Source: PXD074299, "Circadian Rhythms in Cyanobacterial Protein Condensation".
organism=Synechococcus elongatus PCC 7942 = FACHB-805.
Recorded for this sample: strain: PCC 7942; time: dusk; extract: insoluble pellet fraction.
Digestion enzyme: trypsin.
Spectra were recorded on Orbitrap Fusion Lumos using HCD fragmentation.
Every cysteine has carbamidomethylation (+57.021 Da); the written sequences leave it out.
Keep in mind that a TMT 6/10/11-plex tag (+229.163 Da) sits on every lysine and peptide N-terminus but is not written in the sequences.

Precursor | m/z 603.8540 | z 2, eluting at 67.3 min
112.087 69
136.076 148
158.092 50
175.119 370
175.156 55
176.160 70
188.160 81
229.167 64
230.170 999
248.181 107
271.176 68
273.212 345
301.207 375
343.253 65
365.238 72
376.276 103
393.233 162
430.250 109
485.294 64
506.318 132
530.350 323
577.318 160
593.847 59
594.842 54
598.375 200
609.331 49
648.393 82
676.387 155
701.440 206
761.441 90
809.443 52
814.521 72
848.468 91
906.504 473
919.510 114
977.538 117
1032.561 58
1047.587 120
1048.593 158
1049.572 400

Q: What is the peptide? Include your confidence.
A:
* APSIYSAIR (very strong)

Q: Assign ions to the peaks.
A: [(112.087, "imm. R-17"), (136.076, "imm. Y"), (158.092, "y(1)-17"), (175.119, "y(1)"), (230.170, "cleaved tag"), (271.176, "y(2)-17"), (273.212, "a(1)"), (301.207, "b(1)"), (485.294, "b(3)"), (598.375, "b(4)"), (609.331, "y(5)"), (761.441, "b(5)"), (809.443, "y(7)"), (848.468, "b(6)"), (906.504, "y(8)"), (919.510, "b(7)")]